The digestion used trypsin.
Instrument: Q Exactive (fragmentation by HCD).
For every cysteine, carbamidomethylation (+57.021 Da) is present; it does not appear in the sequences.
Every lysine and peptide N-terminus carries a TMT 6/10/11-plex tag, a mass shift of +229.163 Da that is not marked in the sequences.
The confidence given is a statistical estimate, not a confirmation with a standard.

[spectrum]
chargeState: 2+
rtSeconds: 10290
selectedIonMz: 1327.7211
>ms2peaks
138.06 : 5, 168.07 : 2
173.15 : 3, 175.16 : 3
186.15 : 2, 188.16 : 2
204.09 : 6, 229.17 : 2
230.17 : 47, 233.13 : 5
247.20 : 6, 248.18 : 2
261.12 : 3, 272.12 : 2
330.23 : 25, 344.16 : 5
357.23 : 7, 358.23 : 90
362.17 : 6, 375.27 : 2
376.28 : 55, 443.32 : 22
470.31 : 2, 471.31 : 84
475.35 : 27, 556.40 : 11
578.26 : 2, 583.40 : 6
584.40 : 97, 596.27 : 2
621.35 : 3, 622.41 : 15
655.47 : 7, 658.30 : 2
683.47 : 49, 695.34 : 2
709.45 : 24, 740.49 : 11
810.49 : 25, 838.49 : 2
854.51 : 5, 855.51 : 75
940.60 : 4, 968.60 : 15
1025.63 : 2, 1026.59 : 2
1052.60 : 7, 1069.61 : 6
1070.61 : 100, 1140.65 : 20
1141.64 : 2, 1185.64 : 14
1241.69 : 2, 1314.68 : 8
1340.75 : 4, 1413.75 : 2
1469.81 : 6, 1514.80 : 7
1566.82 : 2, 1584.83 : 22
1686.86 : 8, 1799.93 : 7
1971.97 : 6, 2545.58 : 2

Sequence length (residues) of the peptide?
A total of 20 residues.

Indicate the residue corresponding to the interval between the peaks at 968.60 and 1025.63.
The step is 57.03; glycine (G) has residue mass 57.02 and matches it.

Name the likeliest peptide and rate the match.
QILVGDIGDTVEDPYTSFVK
Confidence: 99%
Not ruled out: none close

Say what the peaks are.
whole tag (230.17); int PY-CO (233.13); int PY (261.12); int VGD (272.12); a1 (330.23); int PYT-H2O (344.16); b1 (358.23); int PYT (362.17); y1 (376.28); a2 (443.32); b2 (471.31); y2 (475.35); a3 (556.40); b3 (584.40); int PYTSF (596.27); y3 (622.41); a4 (655.47); b4 (683.47); int PYTSFV (695.34); y4 (709.45); b5 (740.49); y5 (810.49); b6-NH3 (838.49); b6 (855.51); a7 (940.60); b7 (968.60); b8 (1025.63); y7-H2O (1052.60); y7 (1070.61); b9 (1140.65); y8 (1185.64); b10 (1241.69); y9 (1314.68); b11 (1340.75); y10 (1413.75); b12 (1469.81); y11 (1514.80); b13-H2O (1566.82); b13 (1584.83); y13 (1686.86); y14 (1799.93); y16 (1971.97)

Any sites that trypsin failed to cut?
It has none.

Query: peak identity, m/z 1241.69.
The ion b10 accounts for m/z 1241.69: the first 10 residues (QILVGDIGDT), charge 1+.

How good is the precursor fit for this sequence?
That is an error of +0.8 ppm, since the calculated m/z is 1327.7201.

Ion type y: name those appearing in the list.
y1, y2, y3, y4, y5, y7, y8, y9, y10, y11, y13, y14 and y16.